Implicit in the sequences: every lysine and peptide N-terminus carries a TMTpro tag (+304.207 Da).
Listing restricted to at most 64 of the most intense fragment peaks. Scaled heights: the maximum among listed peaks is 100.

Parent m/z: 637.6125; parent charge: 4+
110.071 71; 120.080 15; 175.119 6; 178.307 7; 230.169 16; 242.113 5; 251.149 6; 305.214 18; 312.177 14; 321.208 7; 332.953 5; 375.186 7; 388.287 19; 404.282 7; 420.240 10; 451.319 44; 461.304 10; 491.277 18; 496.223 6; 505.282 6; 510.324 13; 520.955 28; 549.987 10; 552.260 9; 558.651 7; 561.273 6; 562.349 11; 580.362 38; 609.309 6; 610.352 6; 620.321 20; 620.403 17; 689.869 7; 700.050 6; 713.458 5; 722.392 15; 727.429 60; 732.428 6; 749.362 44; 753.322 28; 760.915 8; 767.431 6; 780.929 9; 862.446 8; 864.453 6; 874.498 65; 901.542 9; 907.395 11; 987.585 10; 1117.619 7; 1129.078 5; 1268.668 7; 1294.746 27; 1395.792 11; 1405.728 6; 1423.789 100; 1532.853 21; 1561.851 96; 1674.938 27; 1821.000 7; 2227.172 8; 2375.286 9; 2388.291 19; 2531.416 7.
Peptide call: DAEEIKEHLFFEK (prob. 99%)
PTMs: only the fixed ones
Molecular formula: C99[13C]21H186N20[15N]6O33
Theoretical neutral mass: 2546.4202 Da
Precursor error: +0.3 ppm
Share of listed intensity explained: 56%
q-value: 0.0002
Peak assignments: H immonium 110.071, F immonium 120.080, int. HL 251.149, tag ion 305.214, b1 420.240, y1 451.319, b2 491.277, b8(3+) 520.955, b9(3+) 558.651, y2-H2O 562.349, y2 580.362, b3 620.321, y3 727.429, b4 749.362, b8(2+) 780.929, b5 862.446, y4 874.498, y5 987.585, b6 1294.746, a7 1395.792, b7 1423.789, b10 1821.000

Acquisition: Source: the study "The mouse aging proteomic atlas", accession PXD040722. Organism(s): Mus musculus. Recorded for this sample: strain: C57BL/6J; genotype: wild type; mixed in run: ages 6, 15, 24 and 30 months. The sample was digested using trypsin. What were the spectra measured on? Orbitrap Fusion Lumos.